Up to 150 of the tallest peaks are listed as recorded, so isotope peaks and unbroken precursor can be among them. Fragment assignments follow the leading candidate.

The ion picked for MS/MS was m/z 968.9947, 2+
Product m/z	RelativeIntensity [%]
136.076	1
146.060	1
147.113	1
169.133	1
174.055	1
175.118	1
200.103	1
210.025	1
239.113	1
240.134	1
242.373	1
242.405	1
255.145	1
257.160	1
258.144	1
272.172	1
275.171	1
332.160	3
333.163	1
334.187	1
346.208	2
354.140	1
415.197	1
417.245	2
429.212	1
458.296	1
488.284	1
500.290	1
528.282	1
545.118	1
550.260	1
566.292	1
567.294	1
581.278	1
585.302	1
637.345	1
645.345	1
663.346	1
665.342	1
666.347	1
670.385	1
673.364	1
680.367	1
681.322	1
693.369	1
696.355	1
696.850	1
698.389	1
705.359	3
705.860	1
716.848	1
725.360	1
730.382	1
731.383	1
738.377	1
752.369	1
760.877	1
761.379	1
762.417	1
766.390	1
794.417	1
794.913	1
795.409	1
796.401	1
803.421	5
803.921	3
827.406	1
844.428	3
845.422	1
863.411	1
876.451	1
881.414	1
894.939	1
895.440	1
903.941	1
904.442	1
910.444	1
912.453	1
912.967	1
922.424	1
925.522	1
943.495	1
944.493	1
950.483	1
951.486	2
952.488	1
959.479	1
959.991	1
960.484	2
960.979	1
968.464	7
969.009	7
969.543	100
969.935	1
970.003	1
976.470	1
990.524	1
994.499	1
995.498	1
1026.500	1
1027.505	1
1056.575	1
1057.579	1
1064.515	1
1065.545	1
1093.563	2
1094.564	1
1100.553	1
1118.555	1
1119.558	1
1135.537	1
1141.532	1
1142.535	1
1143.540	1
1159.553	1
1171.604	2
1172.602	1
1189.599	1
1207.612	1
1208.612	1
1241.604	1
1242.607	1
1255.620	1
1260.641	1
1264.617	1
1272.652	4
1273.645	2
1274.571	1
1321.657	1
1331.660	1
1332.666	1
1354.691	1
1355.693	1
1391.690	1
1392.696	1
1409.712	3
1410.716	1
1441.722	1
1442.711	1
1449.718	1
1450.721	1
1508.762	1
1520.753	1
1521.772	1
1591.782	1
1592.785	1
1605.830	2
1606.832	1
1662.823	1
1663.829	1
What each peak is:
147.113 y(1) +K
275.171 y(2) +Q
346.208 y(3) +A
417.245 y(4) +A
488.284 y(5) +A
673.364 y(7) +GQ
730.382 y(8) +G
844.428 y(9) +N
943.495 y(10) +V
1056.575 y(11) +L
1171.604 y(12) +D
1272.652 y(13) +T
1409.712 y(14) +H
705.359 y(14)++
1605.830 y(16) +PV
803.421 y(16)++
912.453 y(17)++ +W(diox)
332.160 b(2) +LW(diox)
429.212 b(3) +P
528.282 b(4) +V
665.342 b(5) +H
766.390 b(6) +T
881.414 b(7) +D
994.499 b(8) +L
1093.563 b(9) +V
1207.612 b(10) +N
1321.657 b(12) +GG
1449.718 b(13) +Q
725.360 b(13)++
1520.753 b(14) +A
760.877 b(14)++
1591.782 b(15) +A
796.401 b(15)++
1662.823 b(16) +A
257.160 y(2)-H2O
258.144 y(2)-NH3
827.406 y(9)-NH3
1255.620 y(13)-NH3
1391.690 y(14)-H2O
1392.696 y(14)-NH3
696.355 y(14)-H2O++
794.417 y(16)-H2O++
903.941 y(17)-NH3++
863.411 b(7)-H2O
1189.599 b(10)-H2O
716.848 b(13)-NH3++
752.369 b(14)-NH3++
637.345 a(5)
959.991 precursor-H2O++
200.103 int QA
239.113 int HT
334.187 int PVH
354.140 int HTD
415.197 int W(diox)PV
550.260 int PVHTD
663.346 int PVHTDL
333.163 b(2) 13C
666.347 b(5) 13C
696.850 y(14)-H2O++ 13C
705.860 y(14)++ 13C
731.383 y(8) 13C
761.379 b(14)++ 13C
794.913 y(16)-H2O++ 13C
795.409 y(16)-H2O++ 13C2
803.921 y(16)++ 13C
904.442 y(17)-NH3++ 13C
944.493 y(10) 13C
960.484 precursor-H2O++ 13C
960.979 precursor-H2O++ 13C2
995.498 b(8) 13C
1057.579 y(11) 13C
1094.564 b(9) 13C
1172.602 y(12) 13C
1208.612 b(10) 13C
1273.645 y(13) 13C
1410.716 y(14) 13C
1450.721 b(13) 13C
1592.785 b(15) 13C
1606.832 y(16) 13C
1663.829 b(16) 13C
Leading candidate: LW(diox)PVHTDLVNGGQAAAQK, fairly high
Modifications: dioxidation on W2 | Elemental formula: C85H133N25O27 | Explained intensity: 36% | Protein: Putative tetratricopeptide repeat domain protein (PBR_1916, D8DZ11) | Protein positions: 133-150 | Species: Segatella baroniae | Measured neutral mass: 1935.975 Da | Residues the ladder does not order: none

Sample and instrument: The sample originates from Segatella baroniae B14. Sample details: strain: B14; material: cells; medium: M2-B. enzyme=trypsin. Mass spectrometer: Q Exactive HF. Fragmentation method: HCD.